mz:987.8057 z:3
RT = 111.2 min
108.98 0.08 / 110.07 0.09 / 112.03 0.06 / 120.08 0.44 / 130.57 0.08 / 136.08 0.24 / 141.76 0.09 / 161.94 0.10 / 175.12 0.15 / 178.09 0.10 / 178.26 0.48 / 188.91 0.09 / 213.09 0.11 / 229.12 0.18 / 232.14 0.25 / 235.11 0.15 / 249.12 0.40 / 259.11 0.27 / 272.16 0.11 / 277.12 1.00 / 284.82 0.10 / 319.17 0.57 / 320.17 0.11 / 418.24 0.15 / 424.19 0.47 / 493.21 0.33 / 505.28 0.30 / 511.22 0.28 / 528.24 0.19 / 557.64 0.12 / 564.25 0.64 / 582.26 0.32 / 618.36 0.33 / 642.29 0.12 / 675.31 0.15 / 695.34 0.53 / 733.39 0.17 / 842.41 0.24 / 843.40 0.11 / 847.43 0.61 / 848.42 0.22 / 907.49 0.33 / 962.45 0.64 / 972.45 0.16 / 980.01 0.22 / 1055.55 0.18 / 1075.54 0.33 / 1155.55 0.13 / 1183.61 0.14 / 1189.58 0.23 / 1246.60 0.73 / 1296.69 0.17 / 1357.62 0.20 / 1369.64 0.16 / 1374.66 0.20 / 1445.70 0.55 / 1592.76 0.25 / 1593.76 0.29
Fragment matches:
y1 +R: 175.12
y2 +G: 232.14
y3 +S: 319.17
y4 +V: 418.24
y5 +S: 505.28
y6 +L: 618.36
y7 +D: 733.39
y8 +N: 847.43
y9 +D: 962.45
y10 +I: 1075.54
y11 +N: 1189.58
y12 +G: 1246.60
y13 +Q: 1374.66
y14 +A: 1445.70
y15 +F: 1592.76
b2 +(+42.01)-YA: 277.12
b3 +F: 424.19
b4 +S: 511.22
b5 +A: 582.26
b6 +L: 695.34
b7 +F: 842.41
b12: 1369.64
y13-NH3: 1357.62
b2-H2O: 259.11
b4-H2O: 493.21
b5-H2O: 564.25
a1: 178.09
a2: 249.12
internal-ID: 229.12
internal-FS: 235.11
internal-SAL: 272.16
Imm-F: 120.08
Imm-Y: 136.08
y15 isotope: 1593.76
Sequence: (+42.01)-YAFSALFANDNLFAQGNIDNDLSVSGR, 0.90
Modifications: acetylation on the N-terminus | Elemental formula: C131H193N35O44 | Error: +0.4 ppm | Backbone bonds with an ion: 21 of 26 | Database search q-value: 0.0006 | Observed mass: 2960.395 Da

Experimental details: Conditions of this sample: organism: Saccharomyces cerevisiae. Enzyme: trypsin. The technique used to fragment the peptides was HCD.